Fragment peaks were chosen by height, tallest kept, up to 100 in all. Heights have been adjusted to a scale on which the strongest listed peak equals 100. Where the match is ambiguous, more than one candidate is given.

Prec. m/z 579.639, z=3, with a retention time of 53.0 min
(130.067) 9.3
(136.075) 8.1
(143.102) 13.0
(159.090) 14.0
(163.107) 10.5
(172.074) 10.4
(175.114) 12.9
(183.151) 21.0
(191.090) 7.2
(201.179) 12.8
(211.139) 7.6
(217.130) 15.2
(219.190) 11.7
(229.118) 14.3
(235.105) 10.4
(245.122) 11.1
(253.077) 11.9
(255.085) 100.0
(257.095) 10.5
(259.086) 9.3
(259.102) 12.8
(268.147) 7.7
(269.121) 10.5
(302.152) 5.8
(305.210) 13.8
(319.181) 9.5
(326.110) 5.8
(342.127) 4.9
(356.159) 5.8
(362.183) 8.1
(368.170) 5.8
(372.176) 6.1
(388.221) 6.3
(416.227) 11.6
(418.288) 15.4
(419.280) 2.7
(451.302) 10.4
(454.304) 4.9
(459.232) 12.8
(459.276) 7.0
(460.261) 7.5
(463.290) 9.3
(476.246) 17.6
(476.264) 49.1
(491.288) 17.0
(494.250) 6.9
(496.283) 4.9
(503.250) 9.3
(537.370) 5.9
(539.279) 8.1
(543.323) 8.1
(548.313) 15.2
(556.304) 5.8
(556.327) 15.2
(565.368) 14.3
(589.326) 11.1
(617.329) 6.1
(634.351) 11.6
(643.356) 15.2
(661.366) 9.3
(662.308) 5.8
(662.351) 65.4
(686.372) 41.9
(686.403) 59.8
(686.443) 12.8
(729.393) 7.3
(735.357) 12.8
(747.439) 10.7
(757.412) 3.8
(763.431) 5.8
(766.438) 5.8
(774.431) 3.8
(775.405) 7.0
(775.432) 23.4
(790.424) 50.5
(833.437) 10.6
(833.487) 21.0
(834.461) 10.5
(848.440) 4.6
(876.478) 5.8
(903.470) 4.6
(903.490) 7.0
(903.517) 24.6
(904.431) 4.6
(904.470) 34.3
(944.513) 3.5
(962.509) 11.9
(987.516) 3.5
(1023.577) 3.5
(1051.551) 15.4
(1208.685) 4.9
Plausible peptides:
* [iTRAQ8plex]-WGNIEFPLPFGR - very high
Backbone bonds with an ion: 7 of 11; Measured neutral mass: 1735.895 Da; Order taken from the database: P7-L8, P9-R12
Fragment ions:
159.090: immonium W
302.152: int PFG
362.183: y3-NH3
416.227: y11+++
459.232: y4-NH3
463.290: a1
476.264: y4
491.288: b1
548.313: b2
634.351: a3
662.351: b3
686.403: y6
775.432: b4
904.470: b5
944.513: y8-H2O
962.509: y8
1051.551: b6

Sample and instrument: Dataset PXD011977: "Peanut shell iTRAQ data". Sample source (organism): Arachis hypogaea. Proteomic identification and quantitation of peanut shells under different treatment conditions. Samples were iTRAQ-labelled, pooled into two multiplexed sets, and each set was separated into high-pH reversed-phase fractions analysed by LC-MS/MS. Recorded for this sample: run type: fraction series; material: shell; extract: high-pH reversed-phase peptide fraction; itraq channels: mixed treatment conditions. Peptides were generated by digestion with trypsin. Instrument used: TripleTOF 5600.